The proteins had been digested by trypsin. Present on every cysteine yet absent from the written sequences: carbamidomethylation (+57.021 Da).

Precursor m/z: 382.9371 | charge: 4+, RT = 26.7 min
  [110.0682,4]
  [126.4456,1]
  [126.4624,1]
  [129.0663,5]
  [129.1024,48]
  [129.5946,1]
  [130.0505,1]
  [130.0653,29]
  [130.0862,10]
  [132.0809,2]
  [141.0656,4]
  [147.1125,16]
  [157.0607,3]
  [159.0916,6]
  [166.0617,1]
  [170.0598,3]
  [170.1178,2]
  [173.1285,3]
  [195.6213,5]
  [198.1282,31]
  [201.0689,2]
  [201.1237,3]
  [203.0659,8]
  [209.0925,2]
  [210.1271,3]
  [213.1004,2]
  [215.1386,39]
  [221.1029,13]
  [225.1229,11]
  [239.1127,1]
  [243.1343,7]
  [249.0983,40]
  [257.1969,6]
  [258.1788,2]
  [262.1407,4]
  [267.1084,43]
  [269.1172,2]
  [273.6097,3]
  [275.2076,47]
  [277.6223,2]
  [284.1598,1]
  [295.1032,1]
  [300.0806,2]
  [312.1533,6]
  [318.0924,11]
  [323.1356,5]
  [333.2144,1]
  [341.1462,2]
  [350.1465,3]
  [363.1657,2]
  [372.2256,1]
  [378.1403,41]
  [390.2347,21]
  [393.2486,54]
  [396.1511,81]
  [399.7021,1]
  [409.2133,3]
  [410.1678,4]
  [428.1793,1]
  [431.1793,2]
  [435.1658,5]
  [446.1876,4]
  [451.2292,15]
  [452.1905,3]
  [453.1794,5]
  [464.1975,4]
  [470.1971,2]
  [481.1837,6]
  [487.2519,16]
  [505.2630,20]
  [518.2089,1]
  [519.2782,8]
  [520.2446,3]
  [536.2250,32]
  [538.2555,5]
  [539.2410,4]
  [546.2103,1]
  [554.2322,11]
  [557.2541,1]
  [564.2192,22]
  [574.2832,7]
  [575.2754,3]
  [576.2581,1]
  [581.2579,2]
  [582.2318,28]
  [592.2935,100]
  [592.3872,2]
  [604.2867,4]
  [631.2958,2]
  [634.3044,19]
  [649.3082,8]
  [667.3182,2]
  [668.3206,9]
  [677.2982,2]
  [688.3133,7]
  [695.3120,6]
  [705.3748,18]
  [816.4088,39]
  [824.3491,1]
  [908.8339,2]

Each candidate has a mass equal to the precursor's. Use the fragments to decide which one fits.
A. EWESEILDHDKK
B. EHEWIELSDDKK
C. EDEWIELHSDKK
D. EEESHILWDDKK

B. A count of matched b and y ions gives 4 for A, 12 for B, 4 for C and 6 for D.

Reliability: near certain
Annotated peaks: {"147.11": "y(1)", "275.21": "y(2)", "390.23": "y(3)", "195.62": "y(3)²⁺", "505.26": "y(4)", "592.29": "y(5)", "705.37": "y(6)", "267.11": "b(2)", "396.15": "b(3)", "582.23": "b(4)", "695.31": "b(5)", "824.35": "b(6)", "129.10": "y(1)-H2O", "130.09": "y(1)-NH3", "257.20": "y(2)-H2O", "258.18": "y(2)-NH3", "129.59": "y(2)-NH3²⁺", "372.23": "y(3)-H2O", "487.25": "y(4)-H2O", "574.28": "y(5)-H2O", "816.41": "y(7)-H2O", "249.10": "b(2)-H2O", "378.14": "b(3)-H2O", "564.22": "b(4)-H2O", "677.30": "b(5)-H2O", "239.11": "a(2)", "554.23": "a(4)", "667.32": "a(5)", "173.13": "int LS-CO", "201.12": "int LS", "203.07": "int SD", "215.14": "int IE-CO", "225.12": "int IE-H2O", "243.13": "int IE", "300.08": "int SDD-H2O", "318.09": "int SDD", "431.18": "int LSDD", "446.19": "int SDDK", "159.09": "Imm-W"}